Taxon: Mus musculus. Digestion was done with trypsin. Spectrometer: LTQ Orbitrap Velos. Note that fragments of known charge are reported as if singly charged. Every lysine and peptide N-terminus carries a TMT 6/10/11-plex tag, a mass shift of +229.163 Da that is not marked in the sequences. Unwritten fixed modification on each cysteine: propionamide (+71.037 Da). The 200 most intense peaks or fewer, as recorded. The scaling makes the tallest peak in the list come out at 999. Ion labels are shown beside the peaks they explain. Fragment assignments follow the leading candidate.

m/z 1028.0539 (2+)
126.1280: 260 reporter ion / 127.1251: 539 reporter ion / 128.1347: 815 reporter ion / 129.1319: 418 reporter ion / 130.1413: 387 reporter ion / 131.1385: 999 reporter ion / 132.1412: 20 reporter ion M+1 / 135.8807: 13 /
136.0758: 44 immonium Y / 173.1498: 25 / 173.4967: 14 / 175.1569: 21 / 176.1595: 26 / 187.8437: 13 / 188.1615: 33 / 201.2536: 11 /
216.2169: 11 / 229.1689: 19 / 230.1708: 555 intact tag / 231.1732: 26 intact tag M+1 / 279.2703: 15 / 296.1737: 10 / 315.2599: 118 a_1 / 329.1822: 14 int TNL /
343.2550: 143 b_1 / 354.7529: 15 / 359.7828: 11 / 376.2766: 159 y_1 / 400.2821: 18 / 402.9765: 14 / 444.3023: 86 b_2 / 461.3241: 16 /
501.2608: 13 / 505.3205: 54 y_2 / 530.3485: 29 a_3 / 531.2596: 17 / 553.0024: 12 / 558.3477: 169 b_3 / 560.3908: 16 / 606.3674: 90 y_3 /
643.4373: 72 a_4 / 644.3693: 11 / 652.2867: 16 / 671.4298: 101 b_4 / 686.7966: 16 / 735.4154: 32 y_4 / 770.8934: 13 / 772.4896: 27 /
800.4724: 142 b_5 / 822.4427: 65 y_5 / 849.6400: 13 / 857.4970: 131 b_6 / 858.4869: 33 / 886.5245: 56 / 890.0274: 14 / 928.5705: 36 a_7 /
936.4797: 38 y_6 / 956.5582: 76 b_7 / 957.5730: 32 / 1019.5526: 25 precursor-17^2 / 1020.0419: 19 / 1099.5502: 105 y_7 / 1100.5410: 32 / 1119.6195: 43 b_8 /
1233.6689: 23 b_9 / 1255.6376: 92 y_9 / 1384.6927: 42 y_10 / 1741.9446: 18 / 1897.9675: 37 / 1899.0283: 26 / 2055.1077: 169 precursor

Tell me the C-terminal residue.
K = lysine.

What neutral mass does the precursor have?
2054.093 Da, from (m/z − 1.00728) × 2.

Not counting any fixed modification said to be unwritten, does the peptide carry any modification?
Negative.

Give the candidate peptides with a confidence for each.
LTNLEGVYNSETEK, probability 0.99

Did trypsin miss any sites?
No missed cleavages.

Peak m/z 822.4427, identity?
m/z 822.4427 is due to y_5, that is, the last 5 residues (SETEK), charge 1+.

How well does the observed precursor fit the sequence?
Theoretical m/z = 1028.0541, thus error = -0.2 ppm.

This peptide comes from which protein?
Unconventional myosin-Va (Myo5a, Q99104), residues 950 to 963.